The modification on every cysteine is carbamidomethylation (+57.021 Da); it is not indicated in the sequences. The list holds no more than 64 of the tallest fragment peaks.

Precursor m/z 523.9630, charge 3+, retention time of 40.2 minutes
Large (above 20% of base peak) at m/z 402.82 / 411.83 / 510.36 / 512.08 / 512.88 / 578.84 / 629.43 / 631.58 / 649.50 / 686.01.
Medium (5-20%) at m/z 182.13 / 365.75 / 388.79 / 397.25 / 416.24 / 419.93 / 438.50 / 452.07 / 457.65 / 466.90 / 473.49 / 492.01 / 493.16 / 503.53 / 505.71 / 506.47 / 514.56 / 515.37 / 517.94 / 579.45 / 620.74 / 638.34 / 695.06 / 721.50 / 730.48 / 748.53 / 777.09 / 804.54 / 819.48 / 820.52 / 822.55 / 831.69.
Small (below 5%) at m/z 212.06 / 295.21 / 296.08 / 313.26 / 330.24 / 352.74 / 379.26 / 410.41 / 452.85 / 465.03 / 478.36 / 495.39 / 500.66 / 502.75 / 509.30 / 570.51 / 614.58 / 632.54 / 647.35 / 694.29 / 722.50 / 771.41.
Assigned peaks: y4 at 503.53, y5 at 631.58, y6 at 730.48, y7 at 831.69, y8²⁺ at 473.49, y10²⁺ at 578.84, y11²⁺ at 629.43, y12²⁺ at 686.01, b3 at 313.26, b4-NH3 at 397.25, b5-H2O at 510.36, b8-H2O at 822.55, b8-H2O²⁺ at 411.83, y5 M+1 at 632.54
Call: QAITNPNTVQSIKR
Confidence: firm, 99%
Formula: C66H116N22O22
Mass error: +2.4 ppm
Intensity explained: 38%
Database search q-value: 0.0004
Source protein: Chaperone protein DnaK (dnaK, A6QHC3)
Protein's organism: Staphylococcus aureus
Neutral mass: 1568.867 Da

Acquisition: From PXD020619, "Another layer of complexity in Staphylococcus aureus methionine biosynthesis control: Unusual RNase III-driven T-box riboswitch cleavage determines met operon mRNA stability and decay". Sample: Staphylococcus aureus subsp. aureus str. Newman. Cleaved with trypsin. Fragment ions were generated by CID. Low-resolution MS/MS; allow 0.5 m/z on fragment masses.